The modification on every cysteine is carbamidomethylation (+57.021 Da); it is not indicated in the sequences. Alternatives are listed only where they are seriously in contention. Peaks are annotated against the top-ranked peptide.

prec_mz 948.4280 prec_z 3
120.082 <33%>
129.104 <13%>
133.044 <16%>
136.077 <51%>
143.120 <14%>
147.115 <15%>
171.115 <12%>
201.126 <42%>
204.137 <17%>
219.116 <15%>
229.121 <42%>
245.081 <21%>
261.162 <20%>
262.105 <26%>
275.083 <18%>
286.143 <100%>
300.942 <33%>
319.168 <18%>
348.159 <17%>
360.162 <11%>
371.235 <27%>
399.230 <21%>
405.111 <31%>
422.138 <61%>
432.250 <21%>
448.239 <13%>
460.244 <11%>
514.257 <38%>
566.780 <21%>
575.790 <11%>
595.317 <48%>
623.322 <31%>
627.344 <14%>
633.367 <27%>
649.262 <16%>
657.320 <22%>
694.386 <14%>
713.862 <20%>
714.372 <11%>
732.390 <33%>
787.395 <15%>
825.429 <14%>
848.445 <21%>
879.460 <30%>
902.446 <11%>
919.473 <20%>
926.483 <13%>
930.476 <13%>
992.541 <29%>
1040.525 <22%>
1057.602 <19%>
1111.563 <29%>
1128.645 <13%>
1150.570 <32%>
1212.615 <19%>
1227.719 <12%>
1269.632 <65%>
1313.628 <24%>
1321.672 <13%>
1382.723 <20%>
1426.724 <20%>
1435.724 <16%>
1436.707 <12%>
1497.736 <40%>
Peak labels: imm(F) at 120.082, imm(C(cam)) at 133.044, imm(Y) at 136.077, b2 at 201.126, y2-NH3 at 245.081, y2 at 262.105, y3-NH3 at 405.111, y3 at 422.138, b10++ at 460.244, b13-H2O++ at 566.780, b13++ at 575.790, b6 at 623.322, y6 at 649.262, b14++ at 657.320, b15++ at 713.862, b16++ at 787.395, b9 at 848.445, b18++ at 902.446, b10 at 919.473, b13 at 1150.570, b14 at 1313.628, b15 at 1426.724
Putative IDs:
  SIGHIDPGAASSGYLFETMMEAGVCNE | 90%
Modifications: only the fixed ones | Molecular formula: C120H183N31O43S3 | Monoisotopic mass: 2842.2248 Da | Error: +13.1 ppm | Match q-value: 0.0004 | Protein match: phosphoenolpyruvate--glycerone phosphotransferase (dhaL, A0AAW9K7H3) | Protein's organism: Carnobacterium maltaromaticum | Residues whose order the peaks leave open: S1-I2, G3-D6, P7-A9, S11-G13, E17-T18, M19-E21, A22-V24, N26-E27

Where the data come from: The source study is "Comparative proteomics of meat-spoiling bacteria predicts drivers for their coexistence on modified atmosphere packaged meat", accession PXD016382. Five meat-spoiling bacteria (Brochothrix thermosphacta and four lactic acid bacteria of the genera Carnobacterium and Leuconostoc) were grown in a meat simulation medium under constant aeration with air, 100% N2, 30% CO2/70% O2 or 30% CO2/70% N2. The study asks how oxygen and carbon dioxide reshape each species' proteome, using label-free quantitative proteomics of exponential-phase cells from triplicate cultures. Digestion was done with trypsin. Acquired on Q Exactive HF-X with HCD.